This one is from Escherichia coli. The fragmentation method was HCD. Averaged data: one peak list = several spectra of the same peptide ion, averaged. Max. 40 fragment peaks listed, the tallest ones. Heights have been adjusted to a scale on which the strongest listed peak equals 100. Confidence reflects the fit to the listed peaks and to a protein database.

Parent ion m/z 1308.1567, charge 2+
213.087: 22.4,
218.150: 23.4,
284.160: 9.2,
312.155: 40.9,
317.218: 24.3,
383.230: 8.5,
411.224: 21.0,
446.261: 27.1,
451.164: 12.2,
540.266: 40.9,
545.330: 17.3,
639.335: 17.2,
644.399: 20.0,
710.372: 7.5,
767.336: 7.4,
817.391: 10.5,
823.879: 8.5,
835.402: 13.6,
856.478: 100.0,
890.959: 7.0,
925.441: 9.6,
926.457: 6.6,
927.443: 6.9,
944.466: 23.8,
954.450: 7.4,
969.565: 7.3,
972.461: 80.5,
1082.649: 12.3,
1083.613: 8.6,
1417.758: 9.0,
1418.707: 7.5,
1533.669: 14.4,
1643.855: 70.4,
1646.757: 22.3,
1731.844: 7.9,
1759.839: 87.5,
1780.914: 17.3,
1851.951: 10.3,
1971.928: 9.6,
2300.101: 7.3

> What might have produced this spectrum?
FGMDVTLAHPEGYDLIPDVVEVAK
Chance of being right: 0.99

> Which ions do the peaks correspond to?
y2 = 218.150, y3 = 317.218, y4 = 446.261, y5 = 545.330, y6 = 644.399, y8 = 856.478, y9 = 969.565, y10 = 1082.649, y13 = 1417.758, y15 = 1643.855, y16 = 1780.914, y16(2+) = 890.959, y17 = 1851.951, b4 = 451.164, b8 = 835.402, b9 = 972.461, b14 = 1533.669, b14(2+) = 767.336, b15 = 1646.757, b15(2+) = 823.879, b16 = 1759.839, b18 = 1971.928, b8-H2O = 817.391, b9-H2O = 954.450, a9 = 944.466, a16 = 1731.844, int PD = 213.087, int PDV = 312.155, int PDVV = 411.224, int PDVVE = 540.266, int PDVVEV = 639.335

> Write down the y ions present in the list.
y2, y3, y4, y5, y6, y8, y9, y10, y13, y15, y16 and y17.

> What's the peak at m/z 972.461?
The identity of the m/z 972.461 peak is b9: the first 9 residues (FGMDVTLAH), charge 1+.